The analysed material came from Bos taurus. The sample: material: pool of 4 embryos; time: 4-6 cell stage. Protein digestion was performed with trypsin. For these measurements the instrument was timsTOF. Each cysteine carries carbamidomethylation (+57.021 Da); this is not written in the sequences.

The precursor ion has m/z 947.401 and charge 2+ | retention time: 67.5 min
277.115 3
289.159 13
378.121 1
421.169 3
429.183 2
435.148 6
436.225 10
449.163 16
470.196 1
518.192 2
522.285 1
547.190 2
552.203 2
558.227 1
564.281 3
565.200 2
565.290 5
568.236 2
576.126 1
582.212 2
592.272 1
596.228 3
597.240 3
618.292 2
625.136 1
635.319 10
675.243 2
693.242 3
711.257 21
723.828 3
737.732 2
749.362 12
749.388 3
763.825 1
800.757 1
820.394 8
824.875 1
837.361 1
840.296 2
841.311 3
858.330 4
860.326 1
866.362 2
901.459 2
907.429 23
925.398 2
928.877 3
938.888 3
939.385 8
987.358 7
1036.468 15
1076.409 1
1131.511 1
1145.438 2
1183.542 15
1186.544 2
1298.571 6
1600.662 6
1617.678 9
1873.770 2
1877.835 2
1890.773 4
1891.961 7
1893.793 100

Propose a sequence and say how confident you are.
FEGDFDFESANAQFNR (secure)

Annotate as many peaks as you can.
277.115 = b2, 289.159 = y2, 421.169 = a4, 435.148 = int GDFD, 436.225 = y3, 449.163 = b4, 564.281 = y4, 568.236 = a5, 592.272 = y10^2, 596.228 = b5, 618.292 = y5-NH3, 635.319 = y5, 693.242 = b6-H2O, 711.257 = b6, 749.362 = y6, 820.394 = y7, 858.330 = b7, 907.429 = y8, 938.888 = precursor-NH3^2, 987.358 = b8, 1036.468 = y9, 1145.438 = b10, 1183.542 = y10, 1298.571 = y11, 1600.662 = y14-NH3, 1617.678 = y14, 1893.793 = precursor

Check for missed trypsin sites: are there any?
No missed sites.